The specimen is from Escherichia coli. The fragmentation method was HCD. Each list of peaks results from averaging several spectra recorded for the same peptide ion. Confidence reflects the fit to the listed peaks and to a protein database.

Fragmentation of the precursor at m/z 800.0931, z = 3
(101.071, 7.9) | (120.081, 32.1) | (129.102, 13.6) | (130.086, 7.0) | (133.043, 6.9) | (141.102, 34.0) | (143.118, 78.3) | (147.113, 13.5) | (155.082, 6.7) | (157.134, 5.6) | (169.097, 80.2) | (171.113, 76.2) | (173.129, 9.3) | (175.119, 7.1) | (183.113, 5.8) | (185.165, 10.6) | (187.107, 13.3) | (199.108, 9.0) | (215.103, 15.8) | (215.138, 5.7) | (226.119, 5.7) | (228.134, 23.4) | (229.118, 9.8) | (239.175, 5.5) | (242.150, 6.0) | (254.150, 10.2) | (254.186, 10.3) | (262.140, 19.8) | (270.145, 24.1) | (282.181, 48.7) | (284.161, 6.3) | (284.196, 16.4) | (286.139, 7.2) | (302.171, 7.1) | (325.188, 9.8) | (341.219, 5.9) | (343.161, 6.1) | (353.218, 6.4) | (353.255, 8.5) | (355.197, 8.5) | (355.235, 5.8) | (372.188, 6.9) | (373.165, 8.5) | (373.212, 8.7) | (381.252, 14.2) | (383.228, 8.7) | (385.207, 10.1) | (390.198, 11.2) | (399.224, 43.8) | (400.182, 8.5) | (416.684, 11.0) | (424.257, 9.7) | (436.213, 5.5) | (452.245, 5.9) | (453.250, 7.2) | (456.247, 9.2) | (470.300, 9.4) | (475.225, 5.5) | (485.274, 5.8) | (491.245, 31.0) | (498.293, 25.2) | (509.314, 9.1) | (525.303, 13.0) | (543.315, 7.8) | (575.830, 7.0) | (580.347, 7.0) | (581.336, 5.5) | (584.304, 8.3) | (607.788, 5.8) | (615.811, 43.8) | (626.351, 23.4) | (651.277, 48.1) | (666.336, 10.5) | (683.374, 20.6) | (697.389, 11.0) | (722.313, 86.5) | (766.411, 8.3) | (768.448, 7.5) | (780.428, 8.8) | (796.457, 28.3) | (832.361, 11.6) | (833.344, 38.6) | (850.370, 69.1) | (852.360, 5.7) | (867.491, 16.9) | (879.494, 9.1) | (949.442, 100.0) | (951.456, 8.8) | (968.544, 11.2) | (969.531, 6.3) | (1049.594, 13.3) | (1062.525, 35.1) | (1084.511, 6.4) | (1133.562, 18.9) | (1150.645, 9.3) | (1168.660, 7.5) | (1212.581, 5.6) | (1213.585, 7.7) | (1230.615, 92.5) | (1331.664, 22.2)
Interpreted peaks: y8+ = 949.442 | y11+ = 1230.615 | y6+ = 722.313 | int. PA = 169.097 | a2+ = 143.118 | b2+ = 171.113 | y7+ = 850.370 | int. PAI = 282.181 | y5+ = 651.277 | b4+ = 399.224 | y11++ = 615.811 | y7-NH3+ = 833.344 | y9+ = 1062.525 | int. PA-CO = 141.102 | y4+ = 491.245 | b8+ = 796.457 | b5+ = 498.293 | int. TPA = 270.145 | int. VQ = 228.134 | b6+ = 626.351 | y12+ = 1331.664 | b7+ = 683.374 | y2+ = 262.140 | y10+ = 1133.562 | b9+ = 867.491 | b3+ = 284.196 | int. DV = 215.103 | int. PAIV = 381.252 | y1-H2O+ = 129.102 | y1+ = 147.113 | b11-H2O+ = 1049.594 | int. DV-CO = 187.107 | y7-H2O+ = 832.361 | b10+ = 968.544 | y3+ = 390.198 | y7-H2O++ = 416.684 | y12++ = 666.336 | int. LD = 229.118 | a5+ = 470.300 | b12-H2O+ = 1150.645 | int. LDVQ = 456.247 | int. PAIVQ = 509.314 | int. TP = 199.108 | int. ATVT = 373.212 | int. TPAI = 383.228 | int. DVQG = 400.182 | imm(Q) = 101.071 | y11-NH3+ = 1213.585 | b12+ = 1168.660 | int. TVT = 302.171 | y1-NH3+ = 130.086 | int. PAIVQA = 580.347 | y3-H2O+ = 372.188 | imm(C(cam)) = 133.043 | int. TVT-H2O = 284.161 | int. DVQ = 343.161 | int. GIA = 242.150 | int. IVQ = 341.219 | y8++ = 475.225
Shortlist:
1) AVLDVQGIATVTPAIVQAC[Carbamidomethyl]TQDK - 0.99
Modified residues: carbamidomethylation on C19
Theoretical neutral mass: 2397.2574 Da
Intensity explained: 81%
From protein: Acid stress chaperone HdeA (hdeA, P0AES9)
Protein positions: 69-91
Order taken from the database: A1-V2